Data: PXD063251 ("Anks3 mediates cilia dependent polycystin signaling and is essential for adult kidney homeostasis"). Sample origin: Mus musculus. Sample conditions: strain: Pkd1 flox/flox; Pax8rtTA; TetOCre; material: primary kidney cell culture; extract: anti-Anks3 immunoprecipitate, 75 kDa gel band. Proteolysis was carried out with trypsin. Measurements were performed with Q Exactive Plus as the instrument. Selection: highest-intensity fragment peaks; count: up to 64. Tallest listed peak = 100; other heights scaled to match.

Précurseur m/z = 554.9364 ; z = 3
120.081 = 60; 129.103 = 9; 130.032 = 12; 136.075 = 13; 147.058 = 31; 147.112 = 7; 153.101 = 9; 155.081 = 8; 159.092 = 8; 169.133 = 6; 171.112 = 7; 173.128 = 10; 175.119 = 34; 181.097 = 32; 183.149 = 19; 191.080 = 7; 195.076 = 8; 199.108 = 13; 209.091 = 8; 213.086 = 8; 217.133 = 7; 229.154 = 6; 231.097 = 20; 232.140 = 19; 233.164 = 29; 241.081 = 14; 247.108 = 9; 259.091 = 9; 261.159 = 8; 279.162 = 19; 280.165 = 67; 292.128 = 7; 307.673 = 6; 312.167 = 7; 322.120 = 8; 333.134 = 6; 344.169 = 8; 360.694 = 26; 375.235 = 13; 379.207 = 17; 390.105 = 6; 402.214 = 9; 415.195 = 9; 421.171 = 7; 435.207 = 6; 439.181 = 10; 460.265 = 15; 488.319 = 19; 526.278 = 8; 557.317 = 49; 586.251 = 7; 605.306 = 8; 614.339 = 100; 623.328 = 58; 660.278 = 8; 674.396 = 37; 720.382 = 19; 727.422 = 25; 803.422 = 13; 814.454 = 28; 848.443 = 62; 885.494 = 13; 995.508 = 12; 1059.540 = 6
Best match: EEPTFC(pam)ASLGPVWR
Confidence: highly likely
Competing matches: none in contention
Modified residues: propionamide on C6
Chemical formula: C75H111N19O22S
Calculated monoisotopic mass: 1661.7872 Da
Precursor mass error: +0.1 ppm
Bond coverage: 9 of 13
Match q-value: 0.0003
Order not fixed by the main ion series: P3-F5, V12-W13
Peaks accounted for:
120.081 = 60 F immonium; 129.103 = 9 none; 130.032 = 12 none; 136.075 = 13 none; 147.058 = 31 none; 147.112 = 7 none; 153.101 = 9 none; 155.081 = 8 none; 159.092 = 8 W immonium; 169.133 = 6 none; 171.112 = 7 none; 173.128 = 10 none; 175.119 = 34 y1; 181.097 = 32 none; 183.149 = 19 none; 191.080 = 7 none; 195.076 = 8 none; 199.108 = 13 none; 209.091 = 8 none; 213.086 = 8 none; 217.133 = 7 none; 229.154 = 6 none; 231.097 = 20 a2; 232.140 = 19 none; 233.164 = 29 none; 241.081 = 14 b2-H2O; 247.108 = 9 none; 259.091 = 9 b2; 261.159 = 8 none; 279.162 = 19 y4^2; 280.165 = 67 none; 292.128 = 7 none; 307.673 = 6 y5^2; 312.167 = 7 none; 322.120 = 8 none; 333.134 = 6 none; 344.169 = 8 y2-NH3; 360.694 = 26 none; 375.235 = 13 none; 379.207 = 17 none; 390.105 = 6 none; 402.214 = 9 none; 415.195 = 9 none; 421.171 = 7 none; 435.207 = 6 none; 439.181 = 10 b4-H2O; 460.265 = 15 y3; 488.319 = 19 none; 526.278 = 8 none; 557.317 = 49 y4; 586.251 = 7 b5-H2O; 605.306 = 8 none; 614.339 = 100 y5; 623.328 = 58 none; 660.278 = 8 none; 674.396 = 37 none; 720.382 = 19 none; 727.422 = 25 y6; 803.422 = 13 none; 814.454 = 28 y7; 848.443 = 62 none; 885.494 = 13 y8; 995.508 = 12 none; 1059.540 = 6 y9